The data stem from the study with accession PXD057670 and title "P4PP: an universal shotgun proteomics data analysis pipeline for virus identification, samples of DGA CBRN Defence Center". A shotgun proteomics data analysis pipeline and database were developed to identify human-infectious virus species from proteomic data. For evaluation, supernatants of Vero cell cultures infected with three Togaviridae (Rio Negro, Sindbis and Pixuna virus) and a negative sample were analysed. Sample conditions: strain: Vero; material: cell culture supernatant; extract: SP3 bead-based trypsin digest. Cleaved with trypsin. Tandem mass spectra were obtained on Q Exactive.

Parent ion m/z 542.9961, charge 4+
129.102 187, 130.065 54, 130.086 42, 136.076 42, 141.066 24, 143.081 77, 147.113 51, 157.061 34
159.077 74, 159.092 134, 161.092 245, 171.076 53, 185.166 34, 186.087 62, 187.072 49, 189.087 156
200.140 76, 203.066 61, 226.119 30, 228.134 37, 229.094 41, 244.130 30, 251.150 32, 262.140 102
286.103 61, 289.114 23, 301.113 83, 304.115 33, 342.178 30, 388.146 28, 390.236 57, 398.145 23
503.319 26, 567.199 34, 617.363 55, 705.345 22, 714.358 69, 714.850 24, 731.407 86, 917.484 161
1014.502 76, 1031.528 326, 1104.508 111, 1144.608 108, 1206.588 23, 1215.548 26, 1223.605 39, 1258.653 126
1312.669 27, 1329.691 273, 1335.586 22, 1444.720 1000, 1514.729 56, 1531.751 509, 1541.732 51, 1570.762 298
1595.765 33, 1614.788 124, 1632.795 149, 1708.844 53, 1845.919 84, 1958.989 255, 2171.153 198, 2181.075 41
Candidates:
1. IKCCGSLECQPAVHADYTCK - about even, 60%
Neutral mass: 2167.955 Da
Peak assignments: 129.10 [y1-18] | 130.09 [y1-17] | 136.08 [Imm-Y] | 147.11 [y1] | 705.35 [b7] | 1104.51 [y10] | 1215.55 [b12-18] | 1335.59 [y12]
Looks chimeric with: VILHLKEDQTEYLEERR, 4+, precursor 543.54. Ions: 1223.61 [y9] | 1595.77 [y12] | 1708.84 [y13] | 1845.92 [y14] | 1958.99 [y15]